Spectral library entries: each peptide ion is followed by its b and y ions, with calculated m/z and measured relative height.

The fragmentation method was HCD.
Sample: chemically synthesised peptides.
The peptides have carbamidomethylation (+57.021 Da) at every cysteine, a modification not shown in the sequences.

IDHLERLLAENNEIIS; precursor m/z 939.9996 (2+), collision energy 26
219.134 / 4 = y2
366.177 / 3 = b3
479.261 / 2 = b4
595.830 / 2 = b10++
608.304 / 1 = b5
652.852 / 4 = b11++
709.873 / 10 = b12++
764.405 / 2 = b6
774.394 / 100 = b13++
825.944 / 2 = y14++
830.936 / 54 = b14++
877.489 / 3 = b7
887.478 / 20 = b15++
889.426 / 2 = y8
990.573 / 16 = b8
1061.610 / 8 = b9
1190.653 / 8 = b10
1304.696 / 2 = b11
1418.739 / 1 = b12
1547.781 / 3 = b13
1660.865 / 2 = b14

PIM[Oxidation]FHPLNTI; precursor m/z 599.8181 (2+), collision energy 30
132.102 / 28 = y1
211.144 / 86 = b2
233.150 / 37 = y2
321.657 / 7 = b5++
347.193 / 17 = y3
358.180 / 36 = b3
370.183 / 9 = b6++
426.725 / 23 = b7++
483.747 / 90 = b8++
505.248 / 18 = b4
534.271 / 51 = b9++
557.329 / 66 = y5
642.307 / 100 = b5
694.388 / 7 = y6
739.360 / 11 = b6
841.457 / 11 = y7
852.444 / 30 = b7
966.487 / 42 = b8
988.492 / 59 = y8
1067.534 / 10 = b9
1101.576 / 16 = y9

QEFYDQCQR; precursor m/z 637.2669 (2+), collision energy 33
175.119 / 43 = y1
258.108 / 32 = b2
303.178 / 13 = y2
405.177 / 15 = b3
435.182 / 10 = y6++
463.208 / 42 = y3
591.267 / 83 = y4
706.294 / 100 = y5
869.357 / 81 = y6
1016.425 / 84 = y7
1145.468 / 10 = y8

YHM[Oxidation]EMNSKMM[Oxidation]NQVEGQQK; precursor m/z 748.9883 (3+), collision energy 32
147.113 / 12 = y1
275.171 / 9 = y2
301.130 / 100 = b2
460.251 / 21 = y4
589.294 / 26 = y5
688.362 / 15 = y6
712.337 / 9 = y12++
816.421 / 9 = y7
834.879 / 6 = y14++
899.400 / 6 = y15++
930.464 / 15 = y8
972.918 / 26 = y16++
1208.540 / 9 = y10

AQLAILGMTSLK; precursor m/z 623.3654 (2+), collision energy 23
147.113 / 5 = y1
200.103 / 100 = b2
260.197 / 2 = y2
313.187 / 51 = b3
347.229 / 7 = y3
384.224 / 40 = b4
448.277 / 7 = y4
497.308 / 35 = b5
523.818 / 7 = y10++
579.317 / 8 = y5
587.847 / 5 = y11++
610.392 / 25 = b6
636.339 / 80 = y6
667.414 / 3 = b7
749.423 / 70 = y7
798.454 / 3 = b8
862.507 / 51 = y8
899.502 / 2 = b9
933.544 / 69 = y9
1046.628 / 88 = y10

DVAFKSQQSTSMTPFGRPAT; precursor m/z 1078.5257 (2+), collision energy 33
215.103 / 48 = b2
286.140 / 100 = b3
288.155 / 5 = y3
433.208 / 15 = b4
501.278 / 15 = y5
648.346 / 23 = y6
745.399 / 73 = y7
846.447 / 29 = y8
862.425 / 20 = y16++
904.452 / 9 = b8
935.959 / 8 = y17++
971.478 / 7 = y18++
977.487 / 10 = y9
1064.519 / 15 = y10
1165.567 / 18 = y11
1252.599 / 31 = y12
1380.658 / 16 = y13
1508.716 / 8 = y14
1595.748 / 15 = y15

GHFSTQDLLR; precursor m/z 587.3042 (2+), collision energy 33
175.119 / 14 = y1
195.088 / 100 = b2
288.203 / 2 = y2
342.156 / 23 = b3
401.287 / 15 = y3
429.188 / 2 = b4
516.314 / 4 = y4
558.793 / 6 = y9++
644.373 / 5 = y5
745.420 / 11 = y6
773.321 / 2 = b7
832.452 / 43 = y7
979.521 / 62 = y8

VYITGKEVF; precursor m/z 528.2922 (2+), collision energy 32
166.086 / 36 = y1
263.139 / 100 = b2
265.155 / 3 = y2
376.223 / 5 = b3
396.219 / 1 = b7++
397.226 / 1 = y7++
477.271 / 5 = b4
522.292 / 8 = y4
534.292 / 1 = b5
579.314 / 32 = y5
680.361 / 67 = y6
791.430 / 30 = b7
793.445 / 61 = y7
890.498 / 10 = b8
956.509 / 15 = y8